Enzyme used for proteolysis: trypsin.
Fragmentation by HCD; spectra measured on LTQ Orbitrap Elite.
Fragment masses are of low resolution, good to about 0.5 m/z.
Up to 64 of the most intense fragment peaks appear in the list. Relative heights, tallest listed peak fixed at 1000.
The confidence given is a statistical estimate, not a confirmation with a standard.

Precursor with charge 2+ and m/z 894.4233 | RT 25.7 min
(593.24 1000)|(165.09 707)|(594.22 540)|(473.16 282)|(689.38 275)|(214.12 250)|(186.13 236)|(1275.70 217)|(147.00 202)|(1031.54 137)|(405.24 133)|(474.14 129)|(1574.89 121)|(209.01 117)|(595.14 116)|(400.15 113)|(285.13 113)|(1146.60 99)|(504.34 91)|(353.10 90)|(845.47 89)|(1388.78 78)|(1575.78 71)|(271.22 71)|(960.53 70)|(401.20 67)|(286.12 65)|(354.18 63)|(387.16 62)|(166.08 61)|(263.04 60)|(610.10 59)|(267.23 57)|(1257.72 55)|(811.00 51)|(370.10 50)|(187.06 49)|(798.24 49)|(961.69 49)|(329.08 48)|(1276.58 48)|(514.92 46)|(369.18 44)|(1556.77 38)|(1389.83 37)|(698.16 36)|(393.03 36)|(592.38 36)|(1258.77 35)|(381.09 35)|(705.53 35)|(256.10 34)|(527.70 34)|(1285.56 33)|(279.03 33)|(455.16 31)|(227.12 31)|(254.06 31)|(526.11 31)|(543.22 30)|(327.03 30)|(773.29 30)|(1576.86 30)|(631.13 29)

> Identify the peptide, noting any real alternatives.
NVGEIEDADGVGQVGNSK
Probability correct: 99%
Runners-up: none found

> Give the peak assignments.
689.38 y7 | 214.12 b2 | 186.13 a2 | 1275.70 y13 | 147.00 y1 | 1031.54 y11 | 405.24 y4 | 1574.89 y16 | 400.15 b4 | 1146.60 y12 | 504.34 y5 | 845.47 y9 | 1388.78 y14 | 1575.78 y16 isotope | 271.22 b3 | 960.53 y10 | 387.16 y4-H2O | 1257.72 y13-H2O | 961.69 y10 isotope | 1276.58 y13 isotope | 1556.77 y16-H2O | 1389.83 y14 isotope | 1258.77 y13-H2O isotope | 254.06 b3-NH3